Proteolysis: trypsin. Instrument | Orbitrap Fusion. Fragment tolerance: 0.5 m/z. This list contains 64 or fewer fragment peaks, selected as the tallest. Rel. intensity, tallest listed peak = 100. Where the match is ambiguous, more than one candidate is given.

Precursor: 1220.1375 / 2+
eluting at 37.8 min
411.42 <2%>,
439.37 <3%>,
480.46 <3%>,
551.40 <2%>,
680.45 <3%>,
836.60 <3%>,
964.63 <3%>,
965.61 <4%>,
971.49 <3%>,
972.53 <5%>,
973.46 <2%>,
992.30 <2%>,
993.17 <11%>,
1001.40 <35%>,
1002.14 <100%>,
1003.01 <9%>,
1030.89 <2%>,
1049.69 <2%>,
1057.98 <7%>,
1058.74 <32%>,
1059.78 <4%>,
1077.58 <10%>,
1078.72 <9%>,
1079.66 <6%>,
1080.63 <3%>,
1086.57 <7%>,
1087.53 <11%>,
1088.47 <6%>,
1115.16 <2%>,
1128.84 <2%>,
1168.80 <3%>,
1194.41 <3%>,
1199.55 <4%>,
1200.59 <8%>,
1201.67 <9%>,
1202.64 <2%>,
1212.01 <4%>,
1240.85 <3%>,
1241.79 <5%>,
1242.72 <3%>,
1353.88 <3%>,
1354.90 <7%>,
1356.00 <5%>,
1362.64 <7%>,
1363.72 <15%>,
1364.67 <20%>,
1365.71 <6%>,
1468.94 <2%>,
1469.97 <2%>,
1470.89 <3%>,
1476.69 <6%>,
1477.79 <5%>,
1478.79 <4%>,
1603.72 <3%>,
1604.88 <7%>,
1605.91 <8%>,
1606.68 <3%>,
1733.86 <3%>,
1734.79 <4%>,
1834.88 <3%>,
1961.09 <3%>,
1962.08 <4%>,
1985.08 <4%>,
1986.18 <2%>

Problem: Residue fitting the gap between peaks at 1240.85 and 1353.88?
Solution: The gap equals 113.03 and corresponds to leucine or isoleucine (L/I), which has a residue mass of 113.08.

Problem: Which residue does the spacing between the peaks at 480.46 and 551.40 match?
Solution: A gap of 70.94 fits alanine (A), residue mass 71.04.

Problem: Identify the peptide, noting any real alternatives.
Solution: VLIIPATQQIYLDC[+57.0215]MEAGYLK (almost certain)

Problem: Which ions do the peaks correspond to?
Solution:
m/z 411.42: a(4)
m/z 439.37: b(4)
m/z 480.46: y(4)
m/z 551.40: y(5)
m/z 836.60: b(8)
m/z 964.63: b(9)
m/z 971.49: y(8)
m/z 1001.40: y(17)++
m/z 1049.69: a(10)
m/z 1077.58: b(10)
m/z 1086.57: y(9)
m/z 1199.55: y(10)
m/z 1240.85: b(11)
m/z 1353.88: b(12)
m/z 1362.64: y(11)
m/z 1468.94: b(13)
m/z 1469.97: b(13) isotope
m/z 1603.72: y(13)